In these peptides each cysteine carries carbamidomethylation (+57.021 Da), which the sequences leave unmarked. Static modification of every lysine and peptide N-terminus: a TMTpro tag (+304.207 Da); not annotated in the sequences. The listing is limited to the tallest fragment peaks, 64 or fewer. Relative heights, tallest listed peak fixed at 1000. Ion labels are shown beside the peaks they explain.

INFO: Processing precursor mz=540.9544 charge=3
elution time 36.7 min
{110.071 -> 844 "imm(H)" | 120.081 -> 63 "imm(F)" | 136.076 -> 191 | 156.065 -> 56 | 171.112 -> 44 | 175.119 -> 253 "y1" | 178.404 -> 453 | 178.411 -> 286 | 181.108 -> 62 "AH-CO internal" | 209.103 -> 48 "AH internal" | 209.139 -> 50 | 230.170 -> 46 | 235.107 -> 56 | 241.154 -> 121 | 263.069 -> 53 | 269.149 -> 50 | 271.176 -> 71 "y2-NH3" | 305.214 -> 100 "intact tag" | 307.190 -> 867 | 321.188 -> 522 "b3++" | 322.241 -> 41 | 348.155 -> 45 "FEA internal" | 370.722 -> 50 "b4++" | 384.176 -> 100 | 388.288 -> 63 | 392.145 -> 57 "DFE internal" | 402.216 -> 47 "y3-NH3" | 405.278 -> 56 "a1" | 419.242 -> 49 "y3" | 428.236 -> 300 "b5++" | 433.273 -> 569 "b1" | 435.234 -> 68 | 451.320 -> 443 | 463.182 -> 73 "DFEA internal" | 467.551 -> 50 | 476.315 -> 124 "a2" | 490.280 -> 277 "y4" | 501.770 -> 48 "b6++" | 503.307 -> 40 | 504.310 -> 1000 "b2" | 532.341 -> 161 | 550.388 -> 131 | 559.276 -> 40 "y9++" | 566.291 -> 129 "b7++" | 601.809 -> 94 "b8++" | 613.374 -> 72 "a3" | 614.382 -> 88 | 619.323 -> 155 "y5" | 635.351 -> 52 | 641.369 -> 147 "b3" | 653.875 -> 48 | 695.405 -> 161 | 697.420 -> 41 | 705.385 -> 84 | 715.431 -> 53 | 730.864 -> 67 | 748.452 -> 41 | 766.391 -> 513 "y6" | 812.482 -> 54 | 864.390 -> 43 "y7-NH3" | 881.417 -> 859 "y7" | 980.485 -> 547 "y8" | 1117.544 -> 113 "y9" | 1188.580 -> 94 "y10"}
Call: QAHVDFEAMLR
Chance of being right: 0.99
Next best: none found
Calculated monoisotopic mass: 1619.8415 Da
Precursor error: -0.0 ppm
Bond coverage: 9 of 10
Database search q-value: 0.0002
Source protein: Splicing factor YJU2 (YJU2, Q9BW85)
Position in protein: 164-174
Organism: Homo sapiens
Residues the ladder does not order: M9-L10

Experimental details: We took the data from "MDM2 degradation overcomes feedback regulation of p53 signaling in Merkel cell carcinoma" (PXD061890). The material is from Homo sapiens. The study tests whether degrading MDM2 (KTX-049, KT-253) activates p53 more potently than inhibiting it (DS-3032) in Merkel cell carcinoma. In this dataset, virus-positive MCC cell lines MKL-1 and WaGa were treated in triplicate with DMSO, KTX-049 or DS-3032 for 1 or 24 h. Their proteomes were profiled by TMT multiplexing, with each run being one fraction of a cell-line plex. Protease for the digest: trypsin. Acquisition: HCD on Orbitrap Fusion Lumos.